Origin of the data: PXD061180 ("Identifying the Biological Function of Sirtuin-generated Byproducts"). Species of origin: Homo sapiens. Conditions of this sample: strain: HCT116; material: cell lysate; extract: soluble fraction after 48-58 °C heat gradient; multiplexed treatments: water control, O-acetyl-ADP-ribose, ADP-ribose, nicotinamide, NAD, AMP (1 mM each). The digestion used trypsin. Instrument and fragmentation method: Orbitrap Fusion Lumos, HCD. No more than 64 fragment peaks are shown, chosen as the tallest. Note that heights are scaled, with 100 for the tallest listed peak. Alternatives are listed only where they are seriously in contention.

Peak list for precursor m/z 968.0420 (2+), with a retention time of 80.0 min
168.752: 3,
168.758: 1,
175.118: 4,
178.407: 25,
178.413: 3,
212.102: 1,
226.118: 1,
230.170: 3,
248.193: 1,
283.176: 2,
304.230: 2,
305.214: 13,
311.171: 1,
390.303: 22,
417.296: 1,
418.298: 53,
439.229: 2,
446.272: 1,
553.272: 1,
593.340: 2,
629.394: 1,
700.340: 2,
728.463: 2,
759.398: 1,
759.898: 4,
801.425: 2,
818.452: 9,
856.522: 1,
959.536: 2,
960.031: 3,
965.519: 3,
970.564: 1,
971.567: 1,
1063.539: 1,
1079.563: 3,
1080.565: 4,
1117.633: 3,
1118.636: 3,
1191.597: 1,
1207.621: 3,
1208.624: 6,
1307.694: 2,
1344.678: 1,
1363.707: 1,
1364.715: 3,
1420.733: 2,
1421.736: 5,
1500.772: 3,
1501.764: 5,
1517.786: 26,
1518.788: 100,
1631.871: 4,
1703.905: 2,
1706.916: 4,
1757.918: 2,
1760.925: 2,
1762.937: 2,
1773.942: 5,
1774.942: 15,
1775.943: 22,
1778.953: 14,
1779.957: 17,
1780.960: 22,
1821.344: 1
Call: (+304.21)-LPGGVQNFPQFSALR - near certain
Modified residues: a TMTpro tag on the N-terminus
Theoretical neutral mass: 1934.0699 Da
Mass error: -0.2 ppm
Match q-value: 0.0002
Order taken from the database: P9-Q10, S12-L14
Fragment ions: 175.118: y1 | 212.102: int(PGG) | 305.214: tag ion | 311.171: int(PGGV) | 390.303: a1 | 418.298: b1 | 439.229: int(PGGVQ) | 446.272: y4 | 553.272: int(PGGVQN) | 593.340: y5 | 629.394: b4 | 728.463: b5 | 759.398: y14 2+ | 801.425: y7-NH3 | 818.452: y7 | 856.522: b6 | 959.536: prec-NH3 2+ | 960.031: prec-NH3 2+ iso1 | 965.519: y8 | 970.564: b7 | 971.567: b7 iso1 | 1079.563: y9 | 1117.633: b8 | 1118.636: b8 iso1 | 1207.621: y10 | 1363.707: y12 | 1420.733: y13 | 1500.772: y14-NH3 | 1501.764: y14-NH3 iso1 | 1517.786: y14